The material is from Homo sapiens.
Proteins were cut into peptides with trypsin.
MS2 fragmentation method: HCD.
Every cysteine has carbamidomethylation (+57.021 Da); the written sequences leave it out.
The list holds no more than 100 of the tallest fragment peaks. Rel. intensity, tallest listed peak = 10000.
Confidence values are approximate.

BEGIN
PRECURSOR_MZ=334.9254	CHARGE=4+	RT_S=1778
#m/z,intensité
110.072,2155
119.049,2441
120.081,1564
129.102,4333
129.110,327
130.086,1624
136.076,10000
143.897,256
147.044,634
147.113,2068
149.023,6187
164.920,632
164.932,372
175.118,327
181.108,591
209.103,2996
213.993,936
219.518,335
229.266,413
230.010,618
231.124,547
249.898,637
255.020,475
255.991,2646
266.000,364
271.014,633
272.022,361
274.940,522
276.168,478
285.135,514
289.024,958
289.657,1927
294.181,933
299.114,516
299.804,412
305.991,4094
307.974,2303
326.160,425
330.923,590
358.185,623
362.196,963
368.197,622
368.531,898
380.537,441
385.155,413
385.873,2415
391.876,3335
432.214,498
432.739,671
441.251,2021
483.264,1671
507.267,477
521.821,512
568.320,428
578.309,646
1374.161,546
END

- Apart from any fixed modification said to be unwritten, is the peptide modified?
  No, there is none to report.

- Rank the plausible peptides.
  - YAHTSAKHFFK - very high

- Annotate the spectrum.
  [(110.072, "Imm-H"), (120.081, "Imm-F"), (129.102, "y1-H2O"), (130.086, "y1-NH3"), (136.076, "Imm-Y"), (147.113, "y1"), (276.168, "y2-H2O"), (289.657, "y4 2+"), (294.181, "y2"), (368.197, "y9 3+"), (391.876, "y10 3+"), (432.739, "y7 2+"), (441.251, "y3"), (483.264, "y8 2+"), (578.309, "y4")]

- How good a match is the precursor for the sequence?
  From the calculated m/z, 334.9254, an error of +0.1 ppm follows.